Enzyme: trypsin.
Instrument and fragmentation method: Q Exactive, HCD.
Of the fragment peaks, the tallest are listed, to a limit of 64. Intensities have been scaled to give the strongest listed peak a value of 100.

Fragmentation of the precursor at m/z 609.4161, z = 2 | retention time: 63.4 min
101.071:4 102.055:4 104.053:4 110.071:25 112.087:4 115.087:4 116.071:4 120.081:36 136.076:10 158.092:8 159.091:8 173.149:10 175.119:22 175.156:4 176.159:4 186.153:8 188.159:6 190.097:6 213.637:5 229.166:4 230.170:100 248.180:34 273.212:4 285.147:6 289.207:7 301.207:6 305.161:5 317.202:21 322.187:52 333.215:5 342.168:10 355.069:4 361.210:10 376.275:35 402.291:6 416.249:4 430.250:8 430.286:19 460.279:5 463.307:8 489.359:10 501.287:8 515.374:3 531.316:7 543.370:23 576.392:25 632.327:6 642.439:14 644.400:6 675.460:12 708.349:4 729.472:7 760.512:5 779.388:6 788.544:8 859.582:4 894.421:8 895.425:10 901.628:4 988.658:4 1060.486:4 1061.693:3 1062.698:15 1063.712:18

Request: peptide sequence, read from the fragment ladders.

The precursor's neutral mass is 1216.818 Da, given m/z 609.4161 and charge 2+.

Here is the y series, read from the C-terminus and starting from water plus a proton (19.018):
y1 376.275: +357.257 = K(+229.16)
y2 489.359: +113.084 = L/I
y3 576.392: +87.033 = S
y4 675.460: +99.068 = V
y5 788.544: +113.084 = L/I
y6 901.628: +113.084 = L/I
Gap between the last y ion and the whole peptide (MH+): 316.20 = S with the terminal +229.16

Series: b; read from: N-terminus; start: a proton (1.007):
b1 317.202: +316.195 = S with the terminal +229.16
b2 430.286: +113.084 = L/I
b3 543.370: +113.084 = L/I
b4 642.439: +99.069 = V
b5 729.472: +87.033 = S
Last b ion to whole peptide (MH+, less water): 470.34 = possibly K(+229.16) + L/I (order not shown)

[+229.1629]-SLLVSLK[+229.1629] is the matched peptide, and its calculated mass is 1216.816 Da. The steps do not tell L from I, so the letters chosen there are not shown by the ladders.

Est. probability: 99%
Fragment ions:
| m/z | ion |
|---|---|
| 230.170 | tag ion |
| 289.207 | a1 |
| 317.202 | b1 |
| 376.275 | y1 |
| 402.291 | a2 |
| 430.286 | b2 |
| 489.359 | y2 |
| 515.374 | a3 |
| 543.370 | b3 |
| 576.392 | y3 |
| 642.439 | b4 |
| 675.460 | y4 |
| 729.472 | b5 |
| 788.544 | y5 |
| 901.628 | y6 |